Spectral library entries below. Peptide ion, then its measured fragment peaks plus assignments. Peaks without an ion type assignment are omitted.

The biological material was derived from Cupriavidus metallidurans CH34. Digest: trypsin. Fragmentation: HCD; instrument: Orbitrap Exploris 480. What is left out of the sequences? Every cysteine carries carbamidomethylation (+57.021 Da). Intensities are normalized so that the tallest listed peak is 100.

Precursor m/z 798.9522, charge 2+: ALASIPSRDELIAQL
157.133	56	a(2)
185.128	69	b(2)
242.150	44	y(2)-H2O
243.135	38	y(2)-NH3
256.166	19	b(3)
260.161	19	y(2)
325.187	46	b(4)-H2O
343.200	14	b(4)
1040.538	31	b(10)
1124.593	14	y(10)-NH3
1141.617	100	y(10)
1153.625	47	b(11)
1266.718	28	b(12)
1309.751	20	a(13)
1337.732	26	b(13)
Match probability: 99%

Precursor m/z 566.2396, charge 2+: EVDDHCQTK
129.102	48	y(1)-H2O
130.086	25	y(1)-NH3
147.113	29	y(1)
201.123	100	a(2)
211.107	18	b(2)-H2O
225.098	5	internal DH-CO
229.118	7	b(2)
230.148	6	y(2)-H2O
248.160	19	y(2)
253.093	4	internal DH
289.097	6	internal CQ
298.097	8	internal HC
326.135	7	b(3)-H2O
337.157	15	y(5)++
358.208	5	y(3)-H2O
359.192	6	y(3)-NH3
368.119	8	internal DDH
376.219	4	y(3)
394.672	11	y(6)++
413.124	3	internal DHC
443.179	4	y(7)-H2O++
443.675	4	y(7)-NH3++
452.183	18	y(7)++
501.722	10	y(8)++
518.238	4	y(4)-H2O
519.227	4	y(4)-NH3
528.148	9	internal DDHC
536.249	31	y(4)
557.234	26	parent-H2O++
578.220	11	b(5)-H2O
673.306	24	y(5)
738.249	8	b(6)-H2O
788.334	13	y(6)
866.305	7	b(7)-H2O
885.345	8	y(7)-H2O
886.328	6	y(7)-NH3
903.361	43	y(7)
1002.431	4	y(8)
Match probability: 99%

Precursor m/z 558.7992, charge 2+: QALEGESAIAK
129.103	49	y(1)-H2O
147.112	44	y(1)
172.108	38	a(2)
182.092	35	b(2)-H2O
200.103	33	b(2)
218.150	67	y(2)
313.185	30	b(3)
489.302	25	y(5)
549.792	47	parent-H2O++
675.365	100	y(7)
697.315	19	b(7)-H2O
768.357	41	b(8)-H2O
786.396	26	y(8)-H2O
804.411	65	y(8)
881.431	24	b(9)-H2O
917.491	36	y(9)
Match probability: 99%

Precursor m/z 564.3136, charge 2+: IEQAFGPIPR
120.081	49	immonium F
158.094	13	y(1)-NH3
175.120	25	y(1)
215.140	68	a(2)
243.134	41	b(2)
255.145	34	y(2)-NH3
272.171	52	y(2)
371.193	23	b(3)
482.307	41	y(4)
539.331	100	y(5)
686.400	92	y(6)
757.434	98	y(7)
868.470	22	y(8)-NH3
885.487	80	y(8)
1014.527	21	y(9)
Match probability: 99%